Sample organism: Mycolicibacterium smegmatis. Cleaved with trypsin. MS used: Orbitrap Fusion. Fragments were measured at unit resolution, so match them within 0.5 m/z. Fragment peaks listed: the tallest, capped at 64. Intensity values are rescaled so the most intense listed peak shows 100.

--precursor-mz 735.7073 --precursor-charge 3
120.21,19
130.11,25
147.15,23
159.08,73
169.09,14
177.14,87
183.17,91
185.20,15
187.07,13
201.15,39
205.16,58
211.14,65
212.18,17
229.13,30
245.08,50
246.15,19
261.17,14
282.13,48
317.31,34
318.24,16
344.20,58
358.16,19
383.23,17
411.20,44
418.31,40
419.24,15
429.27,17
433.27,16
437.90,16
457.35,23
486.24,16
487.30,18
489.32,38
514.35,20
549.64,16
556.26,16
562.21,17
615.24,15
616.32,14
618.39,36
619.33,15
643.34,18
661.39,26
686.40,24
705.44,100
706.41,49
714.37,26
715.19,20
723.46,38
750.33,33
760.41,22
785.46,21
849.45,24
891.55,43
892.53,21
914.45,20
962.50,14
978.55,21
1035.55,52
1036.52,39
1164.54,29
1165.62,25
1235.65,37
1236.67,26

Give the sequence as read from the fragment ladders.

Taking the precursor at m/z 735.7073 with its charge of 3+, we get a neutral mass of 2204.100 Da.

y ions in order from the C-terminus, measured from water plus a proton (19.018):
y1 147.15: +128.13 = K/Q
y3 317.31: +170.16 = a gap (could be A + V, or G + L/I, in either order)
y4 418.31: +101.00 = T
y5 489.32: +71.01 = A
y6 618.39: +129.07 = E
y7 705.44: +87.05 = S
y8 891.55: +186.11 = W
y9 978.55: +87.00 = S
y10 1035.55: +57.00 = G
y11 1164.54: +128.99 = E
y12 1235.65: +71.11 = A
Step from the final y ion to the whole peptide (MH+): 969.46 = a gap that this step does not resolve

b-ion ladder, read starting at the N-terminus, from a single proton (1.007):
b2 205.16: +204.15 = a gap (could be F + G, or G + M(+15.99), in either order)
b4 433.27: +228.11 = a gap (could be D + L/I, or E + V, or M + P, or N + N, in either order)
b5 562.21: +128.94 = E
b6 661.39: +99.18 = V
b7 760.41: +99.02 = V

Joining the ladders at b 760.41 and y 1235.65: 210.05 = a gap (could be L/I + P, in either order)

Combined: [204.15 Da][228.11 Da]EVV[210.05 Da]AEGSWSEAT[170.16 Da](K/Q). These steps give only the mass of each gap.

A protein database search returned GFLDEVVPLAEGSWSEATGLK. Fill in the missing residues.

204.15 = GF (calculated 204.090)
228.11 = LD (calculated 228.111)
210.05 = PL (calculated 210.137)
170.16 = GL (calculated 170.106)
The whole peptide comes to 2204.100 Da, against 2204.100 measured.

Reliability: very strong
Ion assignments:
| m/z | ion |
|---|---|
| 705.44 | y7 |
| 177.14 | a2 |
| 159.08 | imm W |
| 205.16 | b2 |
| 1035.55 | y10 |
| 706.41 | y7 iso1 |
| 891.55 | y8 |
| 418.31 | y4 |
| 1036.52 | y10 iso1 |
| 489.32 | y5 |
| 723.46 | y14²⁺ |
| 1235.65 | y12 |
| 618.39 | y6 |
| 317.31 | y3 |
| 1164.54 | y11 |
| 661.39 | b6 |
| 714.37 | y14-H2O²⁺ |
| 1236.67 | y12 iso1 |
| 130.11 | y1-NH3 |
| 1165.62 | y11 iso1 |
| 147.15 | y1 |
| 760.41 | b7 |
| 892.53 | y8 iso1 |
| 785.46 | b15-H2O²⁺ |
| 978.55 | y9 |
| 120.21 | imm F |
| 643.34 | b6-H2O |
| 562.21 | b5 |
| 433.27 | b4 |
| 619.33 | y6 iso1 |
| 419.24 | y4 iso1 |
| 187.07 | b2-H2O |